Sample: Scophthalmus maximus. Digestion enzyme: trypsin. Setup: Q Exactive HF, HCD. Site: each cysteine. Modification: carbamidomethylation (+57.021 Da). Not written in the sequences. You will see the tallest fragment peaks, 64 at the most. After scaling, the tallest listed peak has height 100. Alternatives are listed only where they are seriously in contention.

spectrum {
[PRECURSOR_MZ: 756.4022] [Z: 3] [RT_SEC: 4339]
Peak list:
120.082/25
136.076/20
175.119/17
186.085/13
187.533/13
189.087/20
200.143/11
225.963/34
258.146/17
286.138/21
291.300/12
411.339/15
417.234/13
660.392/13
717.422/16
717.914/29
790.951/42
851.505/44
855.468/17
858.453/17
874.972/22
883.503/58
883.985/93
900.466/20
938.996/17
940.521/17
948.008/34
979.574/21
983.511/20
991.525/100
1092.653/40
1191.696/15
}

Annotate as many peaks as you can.
175.119 → y1 +R
851.505 → y7
979.574 → y8 +Q
1092.653 → y9 +L
660.392 → y11++ +QV
717.422 → y12++ +N
790.951 → y13++ +F
883.503 → y15++ +GQ
948.008 → y16++ +E
991.525 → y17++ +S
286.138 → b3 +DGI
874.972 → y15-NH3++
938.996 → y16-H2O++
258.146 → a3
120.082 → immonium F

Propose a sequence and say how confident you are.
- DGISEGQFNQVLQHELLAIR 90%

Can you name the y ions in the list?
y1, y7, y8, y9, y11, y12, y13, y15, y16 and y17.

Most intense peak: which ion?
Ion: y17++. m/z: 991.525. Corresponds to the last 17 residues (SEGQFNQVLQHELLAIR), charge 2+.

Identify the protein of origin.
Protein argonaute-2 (AGO2, A0A8D3AT77), residues 688 to 707.